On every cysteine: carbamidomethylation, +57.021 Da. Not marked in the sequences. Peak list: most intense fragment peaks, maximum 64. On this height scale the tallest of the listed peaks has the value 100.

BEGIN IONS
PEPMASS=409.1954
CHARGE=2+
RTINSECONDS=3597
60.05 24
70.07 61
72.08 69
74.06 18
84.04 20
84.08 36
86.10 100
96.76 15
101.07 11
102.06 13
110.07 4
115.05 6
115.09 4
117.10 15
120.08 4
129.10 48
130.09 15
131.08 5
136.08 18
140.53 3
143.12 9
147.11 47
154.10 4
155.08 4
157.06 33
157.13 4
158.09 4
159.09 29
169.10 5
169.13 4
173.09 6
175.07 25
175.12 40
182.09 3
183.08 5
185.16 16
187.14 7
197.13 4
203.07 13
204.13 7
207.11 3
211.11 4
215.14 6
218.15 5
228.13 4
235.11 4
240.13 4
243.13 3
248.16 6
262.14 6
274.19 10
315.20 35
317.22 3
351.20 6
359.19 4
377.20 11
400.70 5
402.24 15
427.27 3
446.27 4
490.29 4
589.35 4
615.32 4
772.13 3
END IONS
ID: SDWNPAK
Certainty: 0.80
Close rivals: something unlisted (0.20)
Precursor neutral mass: 816.376 Da
Fragment matches: 147.11 is y1; 218.15 is y2; 315.20 is y3; 615.32 is y5; 203.07 is b2; 129.10 is y1-H2O; 130.09 is y1-NH3; 60.05 is a1; 175.07 is a2; 70.07 is immonium P; 84.08 is immonium K-NH3; 159.09 is immonium W

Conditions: Sample: Trichoplax sp. H2. Sample conditions: material: whole animals. Peptides were produced with trypsin as the protease. Fragmentation by HCD; spectra measured on Q Exactive.